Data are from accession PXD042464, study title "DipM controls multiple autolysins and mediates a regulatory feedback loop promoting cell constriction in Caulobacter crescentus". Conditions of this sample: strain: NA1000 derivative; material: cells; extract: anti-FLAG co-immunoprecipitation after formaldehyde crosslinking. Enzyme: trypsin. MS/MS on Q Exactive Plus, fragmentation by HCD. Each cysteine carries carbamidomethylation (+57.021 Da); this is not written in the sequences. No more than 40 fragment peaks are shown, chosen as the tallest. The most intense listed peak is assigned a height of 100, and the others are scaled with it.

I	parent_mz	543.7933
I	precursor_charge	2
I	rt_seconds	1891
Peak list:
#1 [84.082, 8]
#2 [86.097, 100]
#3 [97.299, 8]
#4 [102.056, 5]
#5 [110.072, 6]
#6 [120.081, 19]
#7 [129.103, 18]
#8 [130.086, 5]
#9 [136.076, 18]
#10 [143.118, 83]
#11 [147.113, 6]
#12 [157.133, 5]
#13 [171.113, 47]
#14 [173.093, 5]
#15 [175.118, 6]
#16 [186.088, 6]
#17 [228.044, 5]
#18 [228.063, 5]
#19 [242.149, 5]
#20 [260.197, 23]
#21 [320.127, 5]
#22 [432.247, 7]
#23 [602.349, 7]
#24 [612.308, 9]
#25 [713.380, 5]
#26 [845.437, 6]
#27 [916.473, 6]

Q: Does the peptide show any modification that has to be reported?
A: Nope.

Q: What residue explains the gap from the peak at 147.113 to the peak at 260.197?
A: The peaks are 113.084 apart, matching leucine or isoleucine (L/I) with residue mass 113.084.

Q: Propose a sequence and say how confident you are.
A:
1. GLANEGLGDLK, probability 99%

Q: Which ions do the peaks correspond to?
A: 147.113 (y1), 260.197 (y2), 432.247 (y4), 602.349 (y6), 845.437 (y8), 916.473 (y9), 171.113 (b2), 242.149 (b3), 129.103 (y1-H2O), 130.086 (y1-NH3), 713.380 (y7-H2O), 143.118 (a2), 186.088 (int(AN)), 84.082 (immonium K-NH3), 86.097 (immonium L/I), 102.056 (immonium E)